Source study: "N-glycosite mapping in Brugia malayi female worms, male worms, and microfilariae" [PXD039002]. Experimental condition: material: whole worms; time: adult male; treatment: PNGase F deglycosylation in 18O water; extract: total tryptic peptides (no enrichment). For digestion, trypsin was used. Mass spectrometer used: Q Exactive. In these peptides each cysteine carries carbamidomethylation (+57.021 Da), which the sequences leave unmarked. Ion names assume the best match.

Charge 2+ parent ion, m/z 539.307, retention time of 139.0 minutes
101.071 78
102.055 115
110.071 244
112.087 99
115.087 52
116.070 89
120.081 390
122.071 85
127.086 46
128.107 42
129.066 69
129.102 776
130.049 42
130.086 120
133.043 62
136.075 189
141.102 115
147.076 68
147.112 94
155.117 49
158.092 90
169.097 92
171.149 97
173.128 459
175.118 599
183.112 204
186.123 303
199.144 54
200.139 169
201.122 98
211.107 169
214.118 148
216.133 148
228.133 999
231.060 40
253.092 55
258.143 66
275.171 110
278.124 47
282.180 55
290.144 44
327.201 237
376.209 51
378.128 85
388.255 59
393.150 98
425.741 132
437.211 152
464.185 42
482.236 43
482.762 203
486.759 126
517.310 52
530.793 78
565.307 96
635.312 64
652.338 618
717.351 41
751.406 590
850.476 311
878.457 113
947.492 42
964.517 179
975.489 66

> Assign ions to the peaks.
y1 +R 175.118
y2 +D 290.144
y3 +F 437.211
y4 +K 565.307
y5 +S 652.338
y6 +V 751.406
y6^2 376.209
y7 +V 850.476
y7^2 425.741
y8 +N 964.517
y8^2 482.762
b2 +IN 228.133
b3 +V 327.201
y1-NH3 158.092
y5-NH3 635.312
y8-NH3 947.492
b2-NH3 211.107
a2 200.139
prec-NH3^2 530.793
int VV-CO 171.149
int NV-CO 186.123
int VV 199.144
int NV 214.118
int SK 216.133
imm. R-NH3 112.087
imm. F 120.081

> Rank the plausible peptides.
- INVVSKFDR: 99%

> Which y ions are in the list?
y1, y2, y3, y4, y5, y6, y7 and y8.